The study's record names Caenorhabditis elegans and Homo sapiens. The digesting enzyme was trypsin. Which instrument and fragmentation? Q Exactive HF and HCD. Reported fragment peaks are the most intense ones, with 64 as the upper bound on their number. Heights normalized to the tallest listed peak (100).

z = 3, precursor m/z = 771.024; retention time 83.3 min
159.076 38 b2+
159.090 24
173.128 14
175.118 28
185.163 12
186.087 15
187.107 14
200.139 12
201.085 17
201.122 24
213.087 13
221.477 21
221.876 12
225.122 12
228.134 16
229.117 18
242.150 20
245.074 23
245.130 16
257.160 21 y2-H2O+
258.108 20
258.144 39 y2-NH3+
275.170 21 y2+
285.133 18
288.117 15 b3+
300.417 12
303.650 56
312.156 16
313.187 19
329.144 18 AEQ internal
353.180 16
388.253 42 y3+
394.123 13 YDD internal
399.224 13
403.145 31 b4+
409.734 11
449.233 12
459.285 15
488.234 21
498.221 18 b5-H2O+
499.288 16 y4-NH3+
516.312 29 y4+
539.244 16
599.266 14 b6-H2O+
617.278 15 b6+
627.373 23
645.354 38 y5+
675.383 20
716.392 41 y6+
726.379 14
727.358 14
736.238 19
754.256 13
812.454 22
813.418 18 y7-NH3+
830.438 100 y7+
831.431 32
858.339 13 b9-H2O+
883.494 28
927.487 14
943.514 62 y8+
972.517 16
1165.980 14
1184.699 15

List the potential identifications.
- SAEDLTDGSYDDVLNAEQLQK (confidence 99%)

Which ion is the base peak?
The peak at m/z 830.438 belongs to y7+, i.e. the last 7 residues (NAEQLQK), charge 1+.